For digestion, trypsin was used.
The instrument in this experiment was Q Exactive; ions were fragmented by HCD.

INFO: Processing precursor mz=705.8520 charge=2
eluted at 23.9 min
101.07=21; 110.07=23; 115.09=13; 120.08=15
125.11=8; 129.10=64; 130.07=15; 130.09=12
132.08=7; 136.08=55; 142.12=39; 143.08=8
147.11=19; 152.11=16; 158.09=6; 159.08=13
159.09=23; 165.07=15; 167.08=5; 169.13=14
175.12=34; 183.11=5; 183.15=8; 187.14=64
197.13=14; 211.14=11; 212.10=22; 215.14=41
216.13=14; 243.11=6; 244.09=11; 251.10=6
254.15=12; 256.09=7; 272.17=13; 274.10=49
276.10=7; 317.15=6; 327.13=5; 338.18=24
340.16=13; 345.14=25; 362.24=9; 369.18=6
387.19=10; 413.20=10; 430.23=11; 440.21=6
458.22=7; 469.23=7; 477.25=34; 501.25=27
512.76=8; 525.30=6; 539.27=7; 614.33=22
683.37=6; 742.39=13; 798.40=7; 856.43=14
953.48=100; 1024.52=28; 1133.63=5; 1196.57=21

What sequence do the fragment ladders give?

For the precursor at m/z 705.8520 in charge state 2+, the neutral mass is 1409.689 Da.

Take water plus a proton (19.018) as the start and read the y series from the C-terminus:
y1 175.12: +156.10 = R
y2 338.18: +163.06 = Y
y3 501.25: +163.07 = Y
y4 614.33: +113.08 = L/I
y5 742.39: +128.06 = Q
y6 856.43: +114.04 = N
y7 953.48: +97.05 = P
y8 1024.52: +71.04 = A
y10 1196.57: +172.05 = tentatively D + G, order unknown
Last y ion to MH+: 214.13 = tentatively L/I + T, order unknown

From the N-terminus, the b series, with one proton (1.007) as its origin:
b2 215.14: +214.13 = tentatively L/I + T, order unknown
b4 387.19: +172.05 = tentatively D + G, order unknown
b5 458.22: +71.03 = A

That gives [214.13][172.05]APNQLYYR; these steps do not settle the rest. Read L as L or I.

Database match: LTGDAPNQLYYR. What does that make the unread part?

214.13: LT, 214.132 by calculation
172.05: GD, 172.048 by calculation
The peptide's calculated mass is 1409.694 Da.

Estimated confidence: 99%
Annotated peaks: 101.07 (Imm-Q), 136.08 (Imm-Y), 158.09 (y1-NH3), 159.08 (internal-TG), 175.12 (y1), 187.14 (a2), 197.13 (b2-H2O), 212.10 (internal-PN), 215.14 (b2), 243.11 (internal-NQ), 244.09 (internal-GDA), 254.15 (b3-H2O), 256.09 (internal-TGD-H2O), 274.10 (internal-TGD), 338.18 (y2), 340.16 (internal-PNQ), 345.14 (internal-TGDA), 369.18 (b4-H2O), 387.19 (b4), 430.23 (a5), 440.21 (b5-H2O), 458.22 (b5), 477.25 (y7(2+)), 501.25 (y3), 512.76 (y8(2+)), 614.33 (y4), 742.39 (y5), 856.43 (y6), 953.48 (y7), 1024.52 (y8), 1196.57 (y10)